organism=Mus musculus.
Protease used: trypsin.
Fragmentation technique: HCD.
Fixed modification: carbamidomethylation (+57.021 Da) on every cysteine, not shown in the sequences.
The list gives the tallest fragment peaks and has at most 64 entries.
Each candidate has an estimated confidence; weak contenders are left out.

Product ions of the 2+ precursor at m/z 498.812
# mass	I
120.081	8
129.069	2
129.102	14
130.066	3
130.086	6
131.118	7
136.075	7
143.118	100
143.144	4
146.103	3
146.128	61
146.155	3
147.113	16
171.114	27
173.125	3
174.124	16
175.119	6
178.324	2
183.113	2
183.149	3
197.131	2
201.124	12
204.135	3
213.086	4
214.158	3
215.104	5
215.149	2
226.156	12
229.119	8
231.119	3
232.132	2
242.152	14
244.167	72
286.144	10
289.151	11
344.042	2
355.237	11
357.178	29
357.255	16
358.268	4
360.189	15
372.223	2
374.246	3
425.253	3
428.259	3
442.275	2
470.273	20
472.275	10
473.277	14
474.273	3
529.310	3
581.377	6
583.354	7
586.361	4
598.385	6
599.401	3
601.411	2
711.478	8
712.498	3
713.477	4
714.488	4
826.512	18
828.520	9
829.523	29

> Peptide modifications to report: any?
None to report.

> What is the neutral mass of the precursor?
M = (m/z − 1.00728) × 2 = 995.609 Da.

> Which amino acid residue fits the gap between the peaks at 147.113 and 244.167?
Here the gap is 97.054, a match for proline (P) with its residue mass of 97.053.

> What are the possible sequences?
* AVDLQILPK (confidence 0.99)

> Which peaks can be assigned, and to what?
143.118 a2
244.167 y2
357.178 int DLQ
171.114 b2
826.512 y7
357.255 y3
147.113 y1
242.152 int LQ
129.102 y1-H2O
226.156 y2-H2O
201.124 int DL-CO
355.237 int LQI
286.144 b3
229.119 int DL
711.478 y6
130.086 y1-NH3
598.385 y5
581.377 y5-NH3
215.104 int VD
214.158 int LQ-CO

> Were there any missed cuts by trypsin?
Zero.

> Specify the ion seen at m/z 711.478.
m/z 711.478: y6, the last 6 residues (LQILPK), charge 1+.

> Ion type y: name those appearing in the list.
y1, y2, y3, y5, y6 and y7.